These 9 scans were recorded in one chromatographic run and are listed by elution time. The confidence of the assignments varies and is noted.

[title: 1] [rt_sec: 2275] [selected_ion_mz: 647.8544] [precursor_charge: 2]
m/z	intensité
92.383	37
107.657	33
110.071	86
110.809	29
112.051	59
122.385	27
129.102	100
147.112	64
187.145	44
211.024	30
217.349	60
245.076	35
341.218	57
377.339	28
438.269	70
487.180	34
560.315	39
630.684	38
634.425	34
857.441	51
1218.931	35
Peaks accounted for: 129.102 -> y1-H2O | 147.112 -> y1 | 341.218 -> y3 | 438.269 -> y4 | 857.441 -> b9
Match: KGTSPGSELPPPK, 0.90
Theoretical neutral mass: 1293.6929 Da
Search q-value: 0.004
Order taken from the database: K1-L9

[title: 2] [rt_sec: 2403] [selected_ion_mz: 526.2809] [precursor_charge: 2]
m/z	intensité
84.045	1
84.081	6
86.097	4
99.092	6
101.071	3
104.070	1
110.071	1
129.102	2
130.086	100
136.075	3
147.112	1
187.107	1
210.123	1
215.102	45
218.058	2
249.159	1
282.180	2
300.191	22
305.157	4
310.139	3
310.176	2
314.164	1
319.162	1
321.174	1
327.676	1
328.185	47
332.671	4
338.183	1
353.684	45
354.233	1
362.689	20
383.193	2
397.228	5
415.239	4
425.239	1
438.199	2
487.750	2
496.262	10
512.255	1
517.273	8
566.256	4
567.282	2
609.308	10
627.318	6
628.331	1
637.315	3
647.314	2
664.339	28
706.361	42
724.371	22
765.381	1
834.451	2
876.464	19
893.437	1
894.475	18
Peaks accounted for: nothing assigned
Match: no reliable match

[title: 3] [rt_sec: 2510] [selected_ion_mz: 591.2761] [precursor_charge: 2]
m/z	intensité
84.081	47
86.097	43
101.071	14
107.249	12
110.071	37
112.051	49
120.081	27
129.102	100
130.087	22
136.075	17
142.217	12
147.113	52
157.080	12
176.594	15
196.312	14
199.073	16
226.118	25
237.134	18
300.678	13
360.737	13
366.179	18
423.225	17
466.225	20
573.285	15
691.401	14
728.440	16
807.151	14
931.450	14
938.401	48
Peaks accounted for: nothing assigned
Match: no reliable match

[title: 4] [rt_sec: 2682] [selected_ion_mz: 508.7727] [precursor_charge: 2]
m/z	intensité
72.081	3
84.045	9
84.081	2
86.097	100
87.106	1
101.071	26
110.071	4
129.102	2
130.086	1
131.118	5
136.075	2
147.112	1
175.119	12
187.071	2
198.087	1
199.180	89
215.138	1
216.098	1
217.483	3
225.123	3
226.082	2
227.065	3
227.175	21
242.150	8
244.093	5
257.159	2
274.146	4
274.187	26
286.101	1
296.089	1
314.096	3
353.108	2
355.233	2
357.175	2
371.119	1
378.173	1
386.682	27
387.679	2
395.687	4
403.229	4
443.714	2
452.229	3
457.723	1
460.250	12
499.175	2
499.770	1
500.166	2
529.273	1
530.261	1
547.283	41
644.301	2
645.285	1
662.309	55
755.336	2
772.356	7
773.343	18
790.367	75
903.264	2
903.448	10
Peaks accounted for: 84.045 -> immonium E-H2O | 84.081 -> immonium K-NH3 | 86.097 -> immonium L/I | 101.071 -> immonium Q | 175.119 -> y1 | 199.180 -> a2 | 216.098 -> internal-QD-CO | 227.175 -> b2 | 242.150 -> internal-LQ | 244.093 -> internal-QD | 274.146 -> y4++ | 355.233 -> b3 | 357.175 -> internal-LQD | 386.682 -> y6-H2O++ | 395.687 -> y6++ | 443.714 -> y7-NH3++ | 452.229 -> y7++ | 499.770 -> precursor-H2O++ | 529.273 -> y4-H2O | 530.261 -> y4-NH3 | 547.283 -> y4 | 644.301 -> y5-H2O | 645.285 -> y5-NH3 | 662.309 -> y5 | 772.356 -> y6-H2O | 773.343 -> y6-NH3 | 790.367 -> y6 | 903.448 -> y7
Match: LLQDKDER, 0.85; something else, 0.15
Theoretical neutral mass: 1015.5298 Da
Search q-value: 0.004
Order taken from the database: K5-E7

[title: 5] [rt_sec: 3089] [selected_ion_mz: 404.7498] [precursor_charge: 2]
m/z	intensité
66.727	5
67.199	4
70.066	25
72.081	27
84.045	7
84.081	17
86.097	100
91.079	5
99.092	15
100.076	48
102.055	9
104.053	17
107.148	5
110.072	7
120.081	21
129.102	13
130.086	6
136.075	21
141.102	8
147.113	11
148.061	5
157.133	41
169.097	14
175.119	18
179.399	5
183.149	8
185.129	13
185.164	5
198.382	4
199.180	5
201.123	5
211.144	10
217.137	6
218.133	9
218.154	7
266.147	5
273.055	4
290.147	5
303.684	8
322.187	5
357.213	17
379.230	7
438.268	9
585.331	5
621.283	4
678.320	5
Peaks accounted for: nothing assigned
Match: no peptide assigned

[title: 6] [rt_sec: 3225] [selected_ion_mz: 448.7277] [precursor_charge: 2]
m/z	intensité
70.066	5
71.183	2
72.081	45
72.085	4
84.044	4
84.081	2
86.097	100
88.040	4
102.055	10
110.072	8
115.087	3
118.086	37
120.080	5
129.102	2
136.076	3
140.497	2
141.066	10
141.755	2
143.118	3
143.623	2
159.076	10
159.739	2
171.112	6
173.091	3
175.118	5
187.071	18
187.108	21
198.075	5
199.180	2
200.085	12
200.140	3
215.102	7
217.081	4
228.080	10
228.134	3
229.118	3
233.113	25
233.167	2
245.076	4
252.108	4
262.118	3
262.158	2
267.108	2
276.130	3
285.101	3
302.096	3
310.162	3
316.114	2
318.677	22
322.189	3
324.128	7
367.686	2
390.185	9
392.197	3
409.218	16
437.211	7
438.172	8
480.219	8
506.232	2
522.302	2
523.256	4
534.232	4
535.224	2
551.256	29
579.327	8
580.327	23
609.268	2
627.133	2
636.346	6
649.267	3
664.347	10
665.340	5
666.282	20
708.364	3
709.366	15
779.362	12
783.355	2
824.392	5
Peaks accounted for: 86.097 -> immonium L/I | 88.040 -> a1 | 120.080 -> immonium F | 175.118 -> y1 | 217.081 -> b2 | 409.218 -> y3 | 579.327 -> y5
Match: DTTLGFSR, 0.80; something else, 0.20

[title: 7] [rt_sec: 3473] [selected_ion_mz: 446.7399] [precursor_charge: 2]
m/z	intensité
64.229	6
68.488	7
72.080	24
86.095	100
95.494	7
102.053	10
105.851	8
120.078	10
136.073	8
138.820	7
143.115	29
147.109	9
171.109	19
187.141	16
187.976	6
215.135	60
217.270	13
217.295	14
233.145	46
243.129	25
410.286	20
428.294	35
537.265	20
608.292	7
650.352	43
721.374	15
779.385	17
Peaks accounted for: nothing assigned
Match: unknown

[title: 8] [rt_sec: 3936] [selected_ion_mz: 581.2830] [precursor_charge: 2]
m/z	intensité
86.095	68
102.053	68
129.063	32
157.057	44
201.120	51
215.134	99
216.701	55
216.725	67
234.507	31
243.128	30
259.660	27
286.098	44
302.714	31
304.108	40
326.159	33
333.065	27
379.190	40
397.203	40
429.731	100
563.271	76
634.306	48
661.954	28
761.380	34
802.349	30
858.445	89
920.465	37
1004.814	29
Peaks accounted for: nothing assigned
Match: unassigned

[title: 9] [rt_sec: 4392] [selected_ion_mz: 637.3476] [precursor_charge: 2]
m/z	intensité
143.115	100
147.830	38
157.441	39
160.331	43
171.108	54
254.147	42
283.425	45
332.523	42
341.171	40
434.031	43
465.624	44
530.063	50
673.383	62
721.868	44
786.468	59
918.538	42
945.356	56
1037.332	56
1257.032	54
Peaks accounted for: nothing assigned
Match: unknown

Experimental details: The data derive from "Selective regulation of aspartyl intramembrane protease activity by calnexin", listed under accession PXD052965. The sample was sourced from Mus musculus. Sample conditions: material: testis; treatment: immunoprecipitation with anti-SPPL2c beads; extract: 0.5% DDM lysate, on-bead tryptic digest. The digesting enzyme was trypsin. Acquired on Q Exactive HF.